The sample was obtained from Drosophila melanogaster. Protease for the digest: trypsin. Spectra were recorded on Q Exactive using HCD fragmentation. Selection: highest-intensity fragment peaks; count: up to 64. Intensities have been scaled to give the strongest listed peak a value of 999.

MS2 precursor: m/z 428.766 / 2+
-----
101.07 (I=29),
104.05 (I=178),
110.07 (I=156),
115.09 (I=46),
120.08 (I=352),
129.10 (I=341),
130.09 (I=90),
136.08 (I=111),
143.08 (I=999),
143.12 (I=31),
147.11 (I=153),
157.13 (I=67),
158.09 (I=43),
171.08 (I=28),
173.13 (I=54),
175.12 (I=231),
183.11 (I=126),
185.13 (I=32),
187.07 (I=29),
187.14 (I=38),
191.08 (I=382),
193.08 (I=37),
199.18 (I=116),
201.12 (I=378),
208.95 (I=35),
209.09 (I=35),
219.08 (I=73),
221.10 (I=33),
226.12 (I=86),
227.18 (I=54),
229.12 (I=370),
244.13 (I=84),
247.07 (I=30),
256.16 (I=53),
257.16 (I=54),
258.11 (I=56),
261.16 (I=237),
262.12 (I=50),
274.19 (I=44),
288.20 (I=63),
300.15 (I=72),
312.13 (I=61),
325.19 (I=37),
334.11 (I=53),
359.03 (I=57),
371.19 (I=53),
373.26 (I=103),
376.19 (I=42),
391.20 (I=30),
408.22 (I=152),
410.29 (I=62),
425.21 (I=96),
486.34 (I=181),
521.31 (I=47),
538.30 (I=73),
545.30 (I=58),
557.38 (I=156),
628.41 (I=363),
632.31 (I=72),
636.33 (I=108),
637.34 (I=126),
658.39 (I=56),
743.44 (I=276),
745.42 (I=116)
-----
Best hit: LDAALVVR
ID confidence: high
Next best: none close
Modified residues: none; Elemental formula: C38H69N11O11; Explained intensity: 31%; Backbone bonds with an ion: 7 of 7; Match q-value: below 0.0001
Identified fragments:
158.09	y1-NH3
175.12	y1
201.12	a2
229.12	b2
256.16	AAL internal
257.16	y2-NH3
258.11	DAA internal
274.19	y2
300.15	b3
371.19	b4
373.26	y3
486.34	y4
557.38	y5
628.41	y6
743.44	y7